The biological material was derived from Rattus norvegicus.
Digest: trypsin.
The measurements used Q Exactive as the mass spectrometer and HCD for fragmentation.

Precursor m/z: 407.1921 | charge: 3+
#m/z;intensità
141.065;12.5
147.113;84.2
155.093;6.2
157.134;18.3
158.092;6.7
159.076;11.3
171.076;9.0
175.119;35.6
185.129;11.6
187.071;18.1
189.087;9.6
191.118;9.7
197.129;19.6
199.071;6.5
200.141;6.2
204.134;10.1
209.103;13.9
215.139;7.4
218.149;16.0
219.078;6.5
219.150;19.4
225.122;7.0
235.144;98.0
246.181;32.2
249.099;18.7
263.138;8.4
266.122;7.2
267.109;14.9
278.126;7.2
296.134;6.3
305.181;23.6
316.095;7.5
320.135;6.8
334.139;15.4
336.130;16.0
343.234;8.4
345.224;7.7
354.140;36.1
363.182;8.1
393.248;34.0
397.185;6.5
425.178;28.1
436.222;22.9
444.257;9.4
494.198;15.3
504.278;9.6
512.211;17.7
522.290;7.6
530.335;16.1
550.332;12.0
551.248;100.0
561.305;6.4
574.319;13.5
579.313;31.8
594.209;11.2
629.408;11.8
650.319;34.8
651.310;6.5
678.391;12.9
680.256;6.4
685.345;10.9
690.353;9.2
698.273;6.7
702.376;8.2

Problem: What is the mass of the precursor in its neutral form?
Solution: Subtract 1.00728 from the m/z and multiply the result by 3: 1218.554 Da.

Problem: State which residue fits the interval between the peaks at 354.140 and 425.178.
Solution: The peaks are 71.038 apart, matching alanine (A) with residue mass 71.037.

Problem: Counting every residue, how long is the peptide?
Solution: A total of 11 residues.

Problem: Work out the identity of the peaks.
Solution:
- y1, 147.113
- a2, 189.087
- y3(2+), 197.129
- b2-H2O, 199.071
- y2, 246.181
- internal HAS-H2O, 278.126
- internal HAS, 296.134
- internal GEF, 334.139
- b3-H2O, 336.130
- b3, 354.140
- y3, 393.248
- a4, 397.185
- b4, 425.178
- b5-H2O, 494.198
- y4-H2O, 504.278
- b5, 512.211
- y4, 522.290
- y5-H2O, 561.305
- y5, 579.313
- b7, 698.273

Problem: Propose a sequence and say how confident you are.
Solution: SEHASEGEFVK
Conf.: 99%
Close rivals: nothing close

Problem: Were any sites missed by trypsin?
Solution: Missed cleavages: none.

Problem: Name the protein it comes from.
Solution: Basigin (Bsg, P26453), residues 229 to 239.

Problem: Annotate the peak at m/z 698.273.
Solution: Ion: b7. m/z: 698.273. Corresponds to the first 7 residues (SEHASEG), charge 1+.

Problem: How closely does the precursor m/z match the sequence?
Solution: That is an error of +2.3 ppm, since the calculated m/z is 407.1912.